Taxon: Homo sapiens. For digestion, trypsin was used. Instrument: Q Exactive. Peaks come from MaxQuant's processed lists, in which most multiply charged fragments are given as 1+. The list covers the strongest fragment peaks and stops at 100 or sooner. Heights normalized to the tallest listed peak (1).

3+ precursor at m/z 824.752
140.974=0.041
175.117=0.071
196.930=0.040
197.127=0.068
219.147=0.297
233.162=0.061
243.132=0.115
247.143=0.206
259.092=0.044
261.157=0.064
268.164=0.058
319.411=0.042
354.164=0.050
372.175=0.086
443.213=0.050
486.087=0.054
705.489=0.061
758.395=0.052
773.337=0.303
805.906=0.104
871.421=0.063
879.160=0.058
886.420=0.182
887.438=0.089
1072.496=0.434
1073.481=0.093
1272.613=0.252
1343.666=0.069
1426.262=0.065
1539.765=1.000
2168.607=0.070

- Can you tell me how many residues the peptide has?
  21 residues.

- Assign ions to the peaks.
  1539.765: y13, 1072.496: y8, 773.337: y6, 219.147: a2, 1272.613: y10, 247.143: b2, 886.420: y7, 243.132: internal LE, 805.906: y14^2, 372.175: internal LEE, 175.117: y1, 1343.666: y11, 197.127: internal PV, 261.157: internal FL, 871.421: y15^2, 233.162: internal FL-28, 268.164: internal APV, 443.213: y3, 354.164: internal LEE-18, 259.092: internal EE

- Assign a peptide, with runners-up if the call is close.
  VFLEELMAPVASIWLSQDMHR
Confidence: 99%
Runners-up: -

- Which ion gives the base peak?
  Ion: y13. m/z: 1539.765. Corresponds to the last 13 residues (PVASIWLSQDMHR), charge 1+.

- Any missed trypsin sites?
  No, none.

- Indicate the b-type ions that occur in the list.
  b2.